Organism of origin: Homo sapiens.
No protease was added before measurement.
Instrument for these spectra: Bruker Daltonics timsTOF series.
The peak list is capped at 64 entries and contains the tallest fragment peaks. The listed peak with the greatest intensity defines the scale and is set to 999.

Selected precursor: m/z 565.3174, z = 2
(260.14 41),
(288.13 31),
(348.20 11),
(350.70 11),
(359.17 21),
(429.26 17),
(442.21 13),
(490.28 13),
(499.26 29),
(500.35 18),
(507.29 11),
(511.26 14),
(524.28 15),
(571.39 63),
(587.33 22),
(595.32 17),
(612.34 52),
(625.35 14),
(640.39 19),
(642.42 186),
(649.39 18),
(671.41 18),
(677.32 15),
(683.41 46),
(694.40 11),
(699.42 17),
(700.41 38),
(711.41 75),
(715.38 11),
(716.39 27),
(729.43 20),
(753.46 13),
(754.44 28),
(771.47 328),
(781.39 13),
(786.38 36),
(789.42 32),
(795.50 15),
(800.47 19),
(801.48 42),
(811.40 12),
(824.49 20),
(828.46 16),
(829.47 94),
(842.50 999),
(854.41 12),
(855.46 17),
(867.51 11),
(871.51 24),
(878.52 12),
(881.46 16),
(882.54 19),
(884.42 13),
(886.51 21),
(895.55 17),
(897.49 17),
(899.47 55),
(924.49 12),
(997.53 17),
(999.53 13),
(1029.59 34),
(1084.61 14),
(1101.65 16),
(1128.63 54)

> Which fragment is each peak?
500.35,y4
571.39,y5
642.42,y6
771.47,y7
842.50,y8
288.13,b2
359.17,b3
786.38,b7
899.47,b8
753.46,y7-H2O
754.44,y7-NH3
824.49,y8-H2O
881.46,b8-H2O
260.14,a2

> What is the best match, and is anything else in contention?
TWAEAARLVL, probability 99%

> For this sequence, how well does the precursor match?
The error is -7.9 ppm, given a calculated m/z of 565.3218.

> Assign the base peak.
m/z 842.50: y8, the last 8 residues (AEAARLVL), charge 1+.